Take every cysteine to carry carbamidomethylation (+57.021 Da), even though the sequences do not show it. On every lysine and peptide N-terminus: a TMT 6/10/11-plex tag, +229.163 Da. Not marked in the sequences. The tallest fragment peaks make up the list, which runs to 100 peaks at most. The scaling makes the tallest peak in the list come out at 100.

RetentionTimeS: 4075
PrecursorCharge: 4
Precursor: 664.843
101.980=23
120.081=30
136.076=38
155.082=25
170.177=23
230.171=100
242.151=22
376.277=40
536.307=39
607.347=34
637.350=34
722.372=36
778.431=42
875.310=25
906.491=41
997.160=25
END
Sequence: GNTYLQQCQPGLVFVDACK
Assignment confidence: 0.90
Modifications: only the fixed ones
Calculated monoisotopic mass: 2655.3555 Da
Bonds covered: 6 of 18
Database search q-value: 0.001
Source protein: chitinase (chia.1, Q7ZVF1)
Position in protein: 432-450
Neutral mass: 2655.343 Da
Peak identities: imm. F 120.081; imm. Y 136.076; int. PG 155.082; cleaved tag 230.171; int. LQ 242.151; y1 376.277; y2 536.307; y3 607.347; y4 722.372; b5 778.431; b6 906.491

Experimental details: Sample organism: Danio rerio. Experimental condition: material: liver; time: 21 days exposure. The proteins had been digested by trypsin. Mass spectrometer: Q Exactive.